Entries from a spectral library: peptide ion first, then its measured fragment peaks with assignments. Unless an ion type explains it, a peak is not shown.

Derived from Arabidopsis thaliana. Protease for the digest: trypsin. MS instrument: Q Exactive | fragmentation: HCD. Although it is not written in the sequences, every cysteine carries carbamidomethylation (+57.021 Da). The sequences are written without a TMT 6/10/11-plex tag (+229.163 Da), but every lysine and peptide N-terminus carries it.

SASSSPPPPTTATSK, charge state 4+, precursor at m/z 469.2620
145.0955, 540 (int. TA-CO); 167.1180, 712 (int. PP-CO); 171.1115, 400 (int. PT-CO); 173.0904, 367 (int. TA); 195.1124, 1507 (int. PP);
199.1066, 422 (int. PT); 230.1694, 2710 (intact tag); 232.1565, 521 (y2²⁺); 278.1505, 1012 (int. PPT-H2O); 282.1432, 404 (int. SPP);
282.6797, 431 (y3²⁺); 296.1590, 380 (int. PPT); 309.1935, 431 (y4-H2O²⁺); 317.2010, 1099 (b1); 359.7151, 554 (y5-H2O²⁺);
360.2439, 501 (a2); 376.2747, 5175 (y1); 379.1967, 820 (int. SPPP); 388.2383, 2251 (b2); 445.2949, 309 (y2-H2O);
457.2582, 970 (b3-H2O); 458.7668, 773 (y7-H2O²⁺); 463.3073, 9828 (y2); 475.2723, 3217 (b3); 507.2946, 3508 (y8-H2O²⁺);
516.2999, 3747 (y8²⁺); 534.3087, 1614 (a4); 544.2925, 4921 (b4-H2O); 546.3413, 385 (y3-H2O); 555.8192, 1141 (y9-H2O²⁺);
562.3021, 5698 (b4); 564.3568, 6694 (y3); 564.8246, 988 (y9²⁺); 591.3155, 572 (int. PPPPTT); 604.3404, 422 (y10-H2O²⁺);
617.3828, 715 (y4-H2O); 621.3392, 3435 (a5); 631.3241, 7372 (b5-H2O); 635.3935, 1830 (y4); 649.3346, 9999 (b5);
718.4315, 839 (y5-H2O); 728.3745, 540 (b6-H2O); 736.4412, 1064 (y5); 819.4732, 449 (y6-H2O); 837.4910, 674 (y6);
916.5334, 1113 (y7-H2O); 934.5417, 1202 (y7); 1031.5847, 796 (y8)
Reliability: very strong